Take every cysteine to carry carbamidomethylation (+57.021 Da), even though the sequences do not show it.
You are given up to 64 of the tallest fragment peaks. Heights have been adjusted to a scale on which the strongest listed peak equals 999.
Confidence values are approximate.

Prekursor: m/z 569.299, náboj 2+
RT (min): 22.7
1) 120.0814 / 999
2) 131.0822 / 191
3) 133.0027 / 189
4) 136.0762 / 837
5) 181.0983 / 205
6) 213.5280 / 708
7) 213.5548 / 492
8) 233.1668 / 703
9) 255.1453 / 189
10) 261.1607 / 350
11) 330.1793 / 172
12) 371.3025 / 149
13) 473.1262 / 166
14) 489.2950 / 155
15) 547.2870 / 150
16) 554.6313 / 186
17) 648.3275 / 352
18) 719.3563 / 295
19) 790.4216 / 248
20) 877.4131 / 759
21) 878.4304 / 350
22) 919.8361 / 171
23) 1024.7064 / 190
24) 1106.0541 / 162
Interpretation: FLSAATSSTPR (strong)
Chemical formula: C49H80N14O17
Theoretical neutral mass: 1136.5826 Da
Cleavages seen: 4 of 10
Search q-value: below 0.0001
Source protein: Immunogenic protein MPT64 (mpt64, P9WIN9)
Location: 77-87
Measured neutral mass: 1136.583 Da
Residues whose order the peaks leave open: F1-L2, S3-A4, S7-R11
Assigned peaks: 120.0814 immonium F; 233.1668 a2; 255.1453 y2-NH3; 261.1607 b2; 330.1793 b3-H2O; 547.2870 y5; 648.3275 y6; 719.3563 y7

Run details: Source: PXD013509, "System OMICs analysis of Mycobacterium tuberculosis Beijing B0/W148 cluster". Organism of origin: Mycobacterium tuberculosis. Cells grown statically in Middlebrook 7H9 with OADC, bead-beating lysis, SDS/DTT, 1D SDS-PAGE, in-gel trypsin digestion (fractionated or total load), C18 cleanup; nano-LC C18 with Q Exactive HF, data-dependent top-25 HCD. Conditions of this sample: material: cells; medium: Middlebrook 7H9 with OADC; extract: whole-cell lysate, in-gel trypsin digest. Proteolysis was carried out with trypsin.